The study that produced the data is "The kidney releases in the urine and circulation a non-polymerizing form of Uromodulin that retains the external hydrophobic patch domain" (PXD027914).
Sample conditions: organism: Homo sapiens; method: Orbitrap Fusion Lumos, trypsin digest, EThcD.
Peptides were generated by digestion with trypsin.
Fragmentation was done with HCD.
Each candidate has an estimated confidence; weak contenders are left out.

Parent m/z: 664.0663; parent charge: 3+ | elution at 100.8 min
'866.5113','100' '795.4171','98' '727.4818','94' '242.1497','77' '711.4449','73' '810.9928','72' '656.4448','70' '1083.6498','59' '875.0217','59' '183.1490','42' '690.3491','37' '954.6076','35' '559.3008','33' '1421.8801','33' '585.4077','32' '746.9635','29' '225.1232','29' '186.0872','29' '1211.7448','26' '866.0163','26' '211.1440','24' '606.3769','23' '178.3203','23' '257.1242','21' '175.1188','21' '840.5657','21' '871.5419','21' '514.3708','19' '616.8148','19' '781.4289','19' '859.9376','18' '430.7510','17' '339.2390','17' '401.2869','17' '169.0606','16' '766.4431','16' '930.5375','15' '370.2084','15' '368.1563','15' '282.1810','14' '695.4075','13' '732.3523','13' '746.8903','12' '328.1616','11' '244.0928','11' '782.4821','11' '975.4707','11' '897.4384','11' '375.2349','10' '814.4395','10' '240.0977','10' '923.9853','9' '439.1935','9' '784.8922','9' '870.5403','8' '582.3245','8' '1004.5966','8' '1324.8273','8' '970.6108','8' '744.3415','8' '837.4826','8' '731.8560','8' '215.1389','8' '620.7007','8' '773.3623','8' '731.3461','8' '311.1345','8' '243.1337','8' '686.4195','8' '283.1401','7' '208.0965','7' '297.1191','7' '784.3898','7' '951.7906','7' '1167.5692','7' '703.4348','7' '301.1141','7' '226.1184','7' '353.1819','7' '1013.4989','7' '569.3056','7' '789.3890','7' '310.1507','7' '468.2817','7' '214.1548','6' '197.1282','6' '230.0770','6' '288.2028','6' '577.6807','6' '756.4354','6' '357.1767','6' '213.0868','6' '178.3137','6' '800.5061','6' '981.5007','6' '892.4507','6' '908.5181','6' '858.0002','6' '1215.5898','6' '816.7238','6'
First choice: LQQGAAPLKENLAAAILIR - 0.99
Elemental formula: C89H156N26O25
Precursor mass error: +1.8 ppm
Bond coverage: 17 of 18
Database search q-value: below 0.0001
Stretches of unproven order: L1-Q2
Ion assignments: 866.5113 y17-NH3^2 | 727.4818 y7 | 242.1497 b2 | 711.4449 y13^2 | 810.9928 y16^2 | 656.4448 y6 | 1083.6498 y10 | 875.0217 y17^2 | 183.1490 internal PL-CO | 954.6076 y9 | 1421.8801 y13 | 585.4077 y5 | 746.9635 y14^2 | 225.1232 b2-NH3 | 186.0872 internal QG | 1211.7448 y11 | 866.0163 y17-H2O^2 | 211.1440 internal PL | 606.3769 y11^2 | 257.1242 internal QQ | 175.1188 y1 | 840.5657 y8 | 514.3708 y4 | 339.2390 internal PLK | 401.2869 y3 | 930.5375 y18-NH3^2 | 370.2084 b3 | 282.1810 internal APL | 695.4075 internal PLKENL | 328.1616 internal QGAA | 782.4821 y15^2 | 582.3245 internal PLKEN | 1324.8273 y12 | 353.1819 b3-NH3 | 569.3056 b6 | 468.2817 internal PLKE | 214.1548 a2 | 288.2028 y2
Apparently also in the isolation window: GGELVALAAQGLVK/2 at m/z 663.39, with 244.0928 b3 | 357.1767 b4 | 686.4195 y7 | 870.5403 y9